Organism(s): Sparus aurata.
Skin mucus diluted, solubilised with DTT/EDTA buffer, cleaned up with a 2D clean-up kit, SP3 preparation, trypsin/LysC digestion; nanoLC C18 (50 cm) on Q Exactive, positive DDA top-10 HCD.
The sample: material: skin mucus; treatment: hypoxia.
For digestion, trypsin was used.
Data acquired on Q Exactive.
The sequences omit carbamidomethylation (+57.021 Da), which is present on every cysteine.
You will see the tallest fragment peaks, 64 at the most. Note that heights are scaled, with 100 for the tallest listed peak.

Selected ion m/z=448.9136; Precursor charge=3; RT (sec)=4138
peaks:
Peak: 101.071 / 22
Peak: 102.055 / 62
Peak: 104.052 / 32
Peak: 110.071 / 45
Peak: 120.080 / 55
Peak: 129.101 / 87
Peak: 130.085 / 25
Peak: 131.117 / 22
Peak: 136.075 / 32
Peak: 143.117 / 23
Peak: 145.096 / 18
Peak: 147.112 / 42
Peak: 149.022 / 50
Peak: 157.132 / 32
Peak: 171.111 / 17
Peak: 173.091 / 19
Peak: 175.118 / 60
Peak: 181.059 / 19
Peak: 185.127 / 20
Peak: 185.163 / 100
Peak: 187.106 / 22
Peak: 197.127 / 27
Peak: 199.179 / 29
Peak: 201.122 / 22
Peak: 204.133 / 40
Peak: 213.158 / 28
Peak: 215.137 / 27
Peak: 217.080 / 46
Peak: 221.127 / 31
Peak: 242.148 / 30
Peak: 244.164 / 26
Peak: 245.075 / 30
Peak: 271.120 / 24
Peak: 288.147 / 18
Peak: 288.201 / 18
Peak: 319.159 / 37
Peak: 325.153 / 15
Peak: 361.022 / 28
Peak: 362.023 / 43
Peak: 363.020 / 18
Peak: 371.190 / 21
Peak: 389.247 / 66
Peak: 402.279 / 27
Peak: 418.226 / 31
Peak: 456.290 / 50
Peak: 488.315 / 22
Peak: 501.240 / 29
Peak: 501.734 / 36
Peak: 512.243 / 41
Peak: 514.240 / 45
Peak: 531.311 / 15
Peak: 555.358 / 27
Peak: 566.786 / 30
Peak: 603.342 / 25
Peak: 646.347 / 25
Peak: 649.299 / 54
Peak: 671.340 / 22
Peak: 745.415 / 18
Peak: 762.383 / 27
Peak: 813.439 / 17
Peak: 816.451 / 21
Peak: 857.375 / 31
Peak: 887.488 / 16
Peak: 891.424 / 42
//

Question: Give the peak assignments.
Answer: 175.12 [y1 +R] | 512.24 [y4 +SYS] | 649.30 [y5 +H] | 325.15 [y5 2+] | 762.38 [y6 +I] | 891.42 [y7 +E] | 566.79 [y9 2+ +LQ] | 213.16 [b2 +VL] | 501.24 [y8-H2O 2+] | 501.73 [y8-NH3 2+] | 816.45 [b7-NH3] | 185.16 [a2] | 371.19 [internal-LQE] | 101.07 [Q immonium] | 102.06 [E immonium] | 110.07 [H immonium] | 136.08 [Y immonium]

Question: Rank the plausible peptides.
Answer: VLLQEIHSYSR, secure, 99%
Probably co-isolated: DELTAAVEDVRK/3 at m/z 449.24, with 147.11 [y1] | 245.08 [b2] | 402.28 [y3] | 646.35 [y5] | 745.42 [y6] | 887.49 [y8]